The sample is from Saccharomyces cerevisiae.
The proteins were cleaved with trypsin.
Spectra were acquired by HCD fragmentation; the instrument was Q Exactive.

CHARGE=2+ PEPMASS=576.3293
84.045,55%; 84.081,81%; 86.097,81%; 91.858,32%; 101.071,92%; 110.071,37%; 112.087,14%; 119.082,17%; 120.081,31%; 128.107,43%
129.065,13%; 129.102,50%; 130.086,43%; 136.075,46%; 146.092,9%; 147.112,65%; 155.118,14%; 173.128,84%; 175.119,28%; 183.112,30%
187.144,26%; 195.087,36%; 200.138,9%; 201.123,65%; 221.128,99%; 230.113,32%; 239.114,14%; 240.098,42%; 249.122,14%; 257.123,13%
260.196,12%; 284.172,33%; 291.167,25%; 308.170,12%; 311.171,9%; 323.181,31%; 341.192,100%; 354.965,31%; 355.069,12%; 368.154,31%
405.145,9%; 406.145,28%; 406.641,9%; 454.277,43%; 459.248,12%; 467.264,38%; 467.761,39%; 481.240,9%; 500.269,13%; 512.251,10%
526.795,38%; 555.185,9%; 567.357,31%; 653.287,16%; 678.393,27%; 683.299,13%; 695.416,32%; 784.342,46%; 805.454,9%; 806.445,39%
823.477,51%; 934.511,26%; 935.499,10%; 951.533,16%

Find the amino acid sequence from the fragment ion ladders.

The precursor at m/z 576.3293 with charge 2+ has a neutral mass of 1150.644 Da.

y ions in order from the C-terminus, measured from water plus a proton (19.018):
y1 147.112: +128.094 = K
y2 284.172: +137.060 = H
y3 341.192: +57.020 = G
y4 454.277: +113.085 = L/I
y5 567.357: +113.080 = L/I
y6 695.416: +128.059 = Q
y7 823.477: +128.061 = Q
y8 951.533: +128.056 = Q
Step from the last y ion to MH+: 200.12 = a gap that could be L/I + S, or T + V

What the steps support is [200.12 Da]QQQLLGHK; they leave the rest open. Read L as L or I.

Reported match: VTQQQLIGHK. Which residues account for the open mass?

VT weighs 200.116, for the gap of 200.12.
Total: 1150.646 Da calculated, 1150.644 Da from the precursor.

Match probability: 0.99
Peaks accounted for: imm(Q-NH3) = 84.045, imm(K-NH3) = 84.081, imm(L/I) = 86.097, imm(Q) = 101.071, imm(H) = 110.071, y1-H2O+ = 129.102, y1-NH3+ = 130.086, y1+ = 147.112, a2+ = 173.128, b2-H2O+ = 183.112, GH internal = 195.087, b2+ = 201.123, TQ internal = 230.113, QQ internal = 257.123, y2+ = 284.172, IGH internal = 308.170, b3-H2O+ = 311.171, y3-H2O+ = 323.181, y3+ = 341.192, y4+ = 454.277, y8-NH3++ = 467.761, y9++ = 526.795, y5+ = 567.357, y6-NH3+ = 678.393, y6+ = 695.416, y7-NH3+ = 806.445, y7+ = 823.477, y8-NH3+ = 934.511, y8+ = 951.533